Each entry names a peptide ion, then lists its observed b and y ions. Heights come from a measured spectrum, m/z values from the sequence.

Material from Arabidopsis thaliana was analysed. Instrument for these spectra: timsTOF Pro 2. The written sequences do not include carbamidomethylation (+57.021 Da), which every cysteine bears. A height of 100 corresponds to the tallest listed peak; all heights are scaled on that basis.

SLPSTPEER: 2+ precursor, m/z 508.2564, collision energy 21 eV
201.123;73 b2
304.162;60 y2
530.257;100 y4
631.305;55 y5
718.337;74 y6
815.389;69 y7

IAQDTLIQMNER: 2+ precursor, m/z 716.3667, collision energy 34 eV
428.214;70 b4
549.245;56 y4
642.346;67 b6
677.304;73 y5
790.388;100 y6
903.472;66 y7
1004.519;40 y8
1119.546;46 y9
1247.605;43 y10
1318.642;22 y11

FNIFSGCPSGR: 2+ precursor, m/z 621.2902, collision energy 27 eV
262.119;99 b2
375.203;100 b3
416.225;57 y4
576.256;62 y5
633.277;74 y6
720.309;77 y7
826.355;84 b7
867.378;77 y8
980.462;28 y9

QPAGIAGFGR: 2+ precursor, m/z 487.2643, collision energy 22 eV
436.230;39 y4
467.261;51 b5
507.267;100 y5
620.352;49 y6
677.373;58 y7
742.388;67 b8
748.410;74 y8

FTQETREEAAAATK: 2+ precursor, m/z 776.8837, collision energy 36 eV
390.235;90 y4
461.272;100 y5
661.352;70 y7
763.373;44 b6
1021.458;90 b8
1047.543;73 y10
1092.496;57 b9
1304.644;86 y12
1305.607;28 b12

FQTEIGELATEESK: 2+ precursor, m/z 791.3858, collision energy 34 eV
664.315;61 y6
676.330;8 b6
777.399;100 y7
918.457;63 b8
963.463;21 y9
1076.547;71 y10
1205.590;49 y11
1306.637;9 y12